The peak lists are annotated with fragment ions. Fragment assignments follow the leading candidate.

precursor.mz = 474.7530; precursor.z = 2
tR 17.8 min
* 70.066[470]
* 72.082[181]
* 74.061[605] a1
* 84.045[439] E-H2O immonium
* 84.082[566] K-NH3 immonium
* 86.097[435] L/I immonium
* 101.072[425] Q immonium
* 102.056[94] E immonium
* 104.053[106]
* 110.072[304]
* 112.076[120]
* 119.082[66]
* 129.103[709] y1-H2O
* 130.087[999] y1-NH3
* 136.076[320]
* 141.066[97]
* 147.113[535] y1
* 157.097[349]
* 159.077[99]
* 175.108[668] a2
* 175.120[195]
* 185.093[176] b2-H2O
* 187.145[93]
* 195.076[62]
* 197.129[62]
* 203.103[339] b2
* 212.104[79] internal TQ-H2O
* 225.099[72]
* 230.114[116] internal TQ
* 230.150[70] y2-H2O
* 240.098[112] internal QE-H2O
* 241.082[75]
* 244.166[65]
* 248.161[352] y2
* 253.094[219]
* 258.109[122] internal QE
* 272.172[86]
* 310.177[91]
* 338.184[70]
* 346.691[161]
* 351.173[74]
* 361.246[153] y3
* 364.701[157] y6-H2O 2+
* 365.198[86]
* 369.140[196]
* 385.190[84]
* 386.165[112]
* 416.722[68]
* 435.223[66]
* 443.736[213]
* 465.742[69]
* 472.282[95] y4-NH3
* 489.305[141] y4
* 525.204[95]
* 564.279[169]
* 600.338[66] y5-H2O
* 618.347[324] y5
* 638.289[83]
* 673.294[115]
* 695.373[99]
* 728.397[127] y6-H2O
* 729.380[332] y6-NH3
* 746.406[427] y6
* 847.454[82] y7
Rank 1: TTQEQLTK
Confidence: very high
PTMs: none
Calculated mass: 947.4924 Da
Precursor error: -1.0 ppm
Share of listed intensity explained: 64%
Cleavages seen: 7 of 7
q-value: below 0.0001
Organism: Mus musculus
Neutral mass: 947.491 Da
Stretches of unproven order: none

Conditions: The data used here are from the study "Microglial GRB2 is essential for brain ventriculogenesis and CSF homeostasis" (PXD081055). This one is from Mus musculus. Sample conditions: material: whole brain; genotype: wild type (Grb2 fl/fl control). Proteolysis: trypsin. Peptides were fragmented with HCD and the spectra were recorded on Q Exactive Plus.